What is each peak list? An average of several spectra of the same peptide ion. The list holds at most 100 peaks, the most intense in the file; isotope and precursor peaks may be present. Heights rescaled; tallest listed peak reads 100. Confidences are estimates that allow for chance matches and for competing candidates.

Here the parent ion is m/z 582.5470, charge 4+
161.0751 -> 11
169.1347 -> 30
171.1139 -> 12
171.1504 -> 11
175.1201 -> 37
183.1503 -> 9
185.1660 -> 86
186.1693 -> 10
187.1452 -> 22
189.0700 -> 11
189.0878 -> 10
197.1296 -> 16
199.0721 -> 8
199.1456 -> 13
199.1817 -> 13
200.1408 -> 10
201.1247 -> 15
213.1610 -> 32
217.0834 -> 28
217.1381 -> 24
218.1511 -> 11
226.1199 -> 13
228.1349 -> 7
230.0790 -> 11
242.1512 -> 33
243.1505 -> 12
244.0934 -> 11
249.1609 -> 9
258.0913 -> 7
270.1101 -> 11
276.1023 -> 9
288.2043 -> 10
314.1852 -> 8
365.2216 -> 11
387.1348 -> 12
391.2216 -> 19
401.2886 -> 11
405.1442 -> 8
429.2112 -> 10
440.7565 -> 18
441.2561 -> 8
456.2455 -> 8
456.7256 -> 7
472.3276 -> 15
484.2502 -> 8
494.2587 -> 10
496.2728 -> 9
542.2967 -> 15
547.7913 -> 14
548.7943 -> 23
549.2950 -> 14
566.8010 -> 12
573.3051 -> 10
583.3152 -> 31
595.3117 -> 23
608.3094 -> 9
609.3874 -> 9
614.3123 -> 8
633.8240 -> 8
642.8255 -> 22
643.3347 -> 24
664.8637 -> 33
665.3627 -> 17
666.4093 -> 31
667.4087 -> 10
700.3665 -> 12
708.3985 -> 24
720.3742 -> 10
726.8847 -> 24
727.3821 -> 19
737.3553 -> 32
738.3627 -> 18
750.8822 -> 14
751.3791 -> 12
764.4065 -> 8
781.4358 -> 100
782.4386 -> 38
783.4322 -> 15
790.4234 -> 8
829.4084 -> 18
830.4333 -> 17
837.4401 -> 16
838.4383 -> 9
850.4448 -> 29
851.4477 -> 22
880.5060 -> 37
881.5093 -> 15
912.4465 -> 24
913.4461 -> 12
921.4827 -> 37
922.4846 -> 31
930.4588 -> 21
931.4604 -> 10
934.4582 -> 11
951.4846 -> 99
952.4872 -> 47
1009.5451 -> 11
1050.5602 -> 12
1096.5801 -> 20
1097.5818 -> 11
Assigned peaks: y1 = 175.1201; y2 = 288.2043; y3 = 401.2886; y4 = 472.3276; y5 = 609.3874; y6 = 666.4093; y7 = 781.4358; y7^2+ = 391.2216; y8 = 880.5060; y8^2+ = 440.7565; y9 = 1009.5451; y10 = 1096.5801; y10^2+ = 548.7943; y11^2+ = 614.3123; y12^2+ = 642.8255; b3 = 314.1852; b4 = 429.2112; b5 = 542.2967; b7 = 700.3665; b8 = 829.4084; b9 = 930.4588; y7-NH3 = 764.4065; y9-H2O^2+ = 496.2728; y12-H2O^2+ = 633.8240; b2-NH3 = 226.1199; b9-H2O = 912.4465; b9-H2O^2+ = 456.7256; int GMS-H2O = 258.0913; int GMS = 276.1023; int GMSE = 405.1442; y8^2+ isotope = 441.2561; y10^2+ isotope = 549.2950; y12^2+ isotope = 643.3347; y6 isotope = 667.4087; y7 isotope = 782.4386; y7 2nd isotope = 783.4322; y8 isotope = 881.5093; b9-H2O isotope = 913.4461; b9 isotope = 931.4604; y10 isotope = 1097.5818
Likeliest peptide: NKADITGETLGMSEVN[+0.9840]GHALIR
Certainty: 0.99
Runners-up: none
Elemental formula: C97H163N29O35S | Source protein: tRNA modification GTPase MnmE (mnmE, P25522) | Residues: 335-356 | Organism: Escherichia coli

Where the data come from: Derived from Escherichia coli. The spectra were recorded with HCD fragmentation.